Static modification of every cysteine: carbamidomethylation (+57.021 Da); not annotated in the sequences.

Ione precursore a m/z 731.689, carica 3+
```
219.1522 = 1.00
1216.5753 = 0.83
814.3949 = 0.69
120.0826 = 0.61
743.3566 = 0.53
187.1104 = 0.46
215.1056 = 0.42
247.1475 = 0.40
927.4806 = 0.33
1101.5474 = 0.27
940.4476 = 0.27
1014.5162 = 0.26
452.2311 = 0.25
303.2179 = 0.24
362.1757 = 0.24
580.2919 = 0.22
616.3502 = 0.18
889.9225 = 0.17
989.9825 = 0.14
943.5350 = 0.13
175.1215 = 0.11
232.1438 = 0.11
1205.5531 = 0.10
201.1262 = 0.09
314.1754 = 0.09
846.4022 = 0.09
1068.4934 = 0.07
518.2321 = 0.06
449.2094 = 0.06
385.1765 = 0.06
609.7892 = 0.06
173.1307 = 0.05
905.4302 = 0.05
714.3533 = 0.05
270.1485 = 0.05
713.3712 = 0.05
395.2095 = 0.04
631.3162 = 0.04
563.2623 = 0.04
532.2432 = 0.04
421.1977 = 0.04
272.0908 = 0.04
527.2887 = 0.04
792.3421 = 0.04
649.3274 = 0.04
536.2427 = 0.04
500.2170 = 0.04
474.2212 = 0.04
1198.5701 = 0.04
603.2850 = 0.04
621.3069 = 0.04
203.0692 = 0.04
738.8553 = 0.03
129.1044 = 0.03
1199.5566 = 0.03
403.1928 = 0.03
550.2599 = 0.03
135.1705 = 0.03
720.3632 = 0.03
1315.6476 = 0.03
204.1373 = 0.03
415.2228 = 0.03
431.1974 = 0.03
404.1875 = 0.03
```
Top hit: DVVTSSQATVHYLNEQGCGK - 0.99
PTMs: only the fixed ones; Formula: C91H145N27O34S; Calculated monoisotopic mass: 2192.0168 Da; Share of listed intensity explained: 28%; Bond coverage: 10 of 19; Residues the ladder does not order: D1-V2, S6-Q7, A8-V10, N14-C18, G19-K20
Peak labels:
  204.1373 y(2)
  792.3421 y(7)
  905.4302 y(8)
  1068.4934 y(9)
  1205.5531 y(10)
  603.2850 y(10)++
  738.8553 y(13)++
  846.4022 y(15)++
  889.9225 y(16)++
  940.4476 y(17)++
  989.9825 y(18)++
  215.1056 b(2)
  314.1754 b(3)
  415.2228 b(4)
  129.1044 y(1)-H2O
  814.3949 b(15)-NH3++
  187.1104 a(2)
Likely co-fragmented peptide: FVDSSLAYQGYGR/2 at m/z 731.86, with y(1) 175.1215, y(2) 232.1438, b(2) 247.1475, b(3) 362.1757, y(3) 395.2095, b(4) 449.2094, y(4) 452.2311, b(5) 536.2427, y(5) 580.2919, b(6) 649.3274, b(7) 720.3632, y(6) 743.3566, y(8) 927.4806, y(9) 1014.5162, y(10) 1101.5474, y(11) 1216.5753, y(12) 1315.6476

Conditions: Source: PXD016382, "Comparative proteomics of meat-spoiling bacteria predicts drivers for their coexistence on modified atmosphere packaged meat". Conditions of this sample: material: bacterial cells; medium: meat simulation medium; time: exponential growth phase. Digestion of the proteins employed trypsin. Fragment spectra were generated by HCD and measured on Q Exactive HF-X.